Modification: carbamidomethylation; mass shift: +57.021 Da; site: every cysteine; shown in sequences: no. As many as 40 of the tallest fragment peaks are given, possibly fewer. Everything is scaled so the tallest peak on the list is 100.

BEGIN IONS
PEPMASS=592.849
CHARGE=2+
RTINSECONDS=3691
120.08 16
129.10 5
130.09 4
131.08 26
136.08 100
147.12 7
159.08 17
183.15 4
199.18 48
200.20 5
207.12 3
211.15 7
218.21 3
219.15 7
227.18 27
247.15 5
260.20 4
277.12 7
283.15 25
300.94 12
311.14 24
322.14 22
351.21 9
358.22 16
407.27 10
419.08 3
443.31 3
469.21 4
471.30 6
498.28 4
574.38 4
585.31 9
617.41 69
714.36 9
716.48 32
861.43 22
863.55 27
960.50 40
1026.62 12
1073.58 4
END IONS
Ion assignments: 147.12 is y1 +K, 260.20 is y2 +L, 407.27 is y3 +F, 617.41 is y5 +PL, 716.48 is y6 +V, 863.55 is y7 +F, 1026.62 is y8 +Y, 159.08 is b2 +SA, 322.14 is b3 +Y, 469.21 is b4 +F, 129.10 is y1-H2O, 130.09 is y1-NH3, 131.08 is a2, 183.15 is internal-PL-CO, 211.15 is internal-PL, 219.15 is internal-FV-CO, 247.15 is internal-FV, 283.15 is internal-YF-CO, 311.14 is internal-YF, 358.22 is internal-PLF, 471.30 is internal-PLFL, 120.08 is imm F, 136.08 is imm Y
Leading candidate: SAYFVPLFLK, almost certain
Modified residues: none
Calculated monoisotopic mass: 1183.6641 Da
Cleavages seen: 7 of 9
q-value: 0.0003
Precursor neutral mass: 1183.683 Da
Order not fixed by the main ion series: S1-A2, P6-L7
Apparently also in the isolation window: IIVFESFFGK (2+), giving 227.18 is b2, 351.21 is y3, 498.28 is y4, 585.31 is y5, 714.36 is y6, 861.43 is y7, 960.50 is y8, 1073.58 is y9

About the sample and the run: Sample conditions: material: bacterial cells; medium: meat simulation medium; time: exponential growth phase. Cleaved with trypsin. Tandem mass spectra were obtained on Q Exactive HF-X by means of HCD fragmentation.